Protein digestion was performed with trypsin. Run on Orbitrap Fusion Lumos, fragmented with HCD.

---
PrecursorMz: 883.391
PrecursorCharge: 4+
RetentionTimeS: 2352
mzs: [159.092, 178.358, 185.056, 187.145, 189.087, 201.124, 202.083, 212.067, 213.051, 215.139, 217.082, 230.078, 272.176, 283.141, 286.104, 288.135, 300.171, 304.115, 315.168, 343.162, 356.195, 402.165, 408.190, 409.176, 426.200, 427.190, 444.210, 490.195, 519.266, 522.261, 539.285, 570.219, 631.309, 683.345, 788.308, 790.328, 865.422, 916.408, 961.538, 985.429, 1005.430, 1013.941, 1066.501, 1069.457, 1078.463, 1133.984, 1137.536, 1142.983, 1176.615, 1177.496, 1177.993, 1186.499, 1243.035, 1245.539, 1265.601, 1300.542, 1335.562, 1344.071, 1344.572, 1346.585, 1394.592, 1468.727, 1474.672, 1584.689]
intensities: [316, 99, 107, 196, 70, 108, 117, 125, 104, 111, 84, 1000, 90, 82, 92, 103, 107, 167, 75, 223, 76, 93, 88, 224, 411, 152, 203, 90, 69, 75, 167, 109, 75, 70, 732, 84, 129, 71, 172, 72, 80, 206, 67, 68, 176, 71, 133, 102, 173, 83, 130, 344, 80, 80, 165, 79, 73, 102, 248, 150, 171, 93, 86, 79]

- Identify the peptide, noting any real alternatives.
  DNLTLWTSDISEEGGDDAHKTNGSAKPGAGGDDAE
How sure: very high, 99%
Alternatives: none

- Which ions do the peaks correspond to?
  788.31: y(9), 916.41: y(10), 1245.54: y(14), 1346.59: y(15), 1474.67: y(16), 985.43: y(21)++, 1013.94: y(22)++, 1078.46: y(23)++, 1142.98: y(24)++, 1186.50: y(25)++, 1243.04: y(26)++, 1344.07: y(28)++, 1394.59: y(29)++, 230.08: b(2), 343.16: b(3), 444.21: b(4), 1005.43: y(22)-NH3++, 1069.46: y(23)-H2O++, 1133.98: y(24)-H2O++, 1177.50: y(25)-H2O++, 1177.99: y(25)-NH3++, 1335.56: y(28)-NH3++, 212.07: b(2)-H2O, 213.05: b(2)-NH3, 426.20: b(4)-H2O, 539.29: b(5)-H2O, 202.08: a(2), 315.17: a(3), 187.15: internal LT-CO, 189.09: internal TS, 201.12: internal IS, 215.14: internal LT, 272.18: internal LW-CO, 283.14: internal PGAG, 286.10: internal TSD-H2O, 288.14: internal WT, 300.17: internal LW, 304.12: internal TSD, 490.20: internal WTSD, 159.09: imm(W), 1344.57: y(28)++ 13C
Likely also present: SENAVQANMELEFQR (2+), giving 217.08: b(2), 402.17: b(4), 1066.50: y(8), 1137.54: y(9), 1265.60: y(10)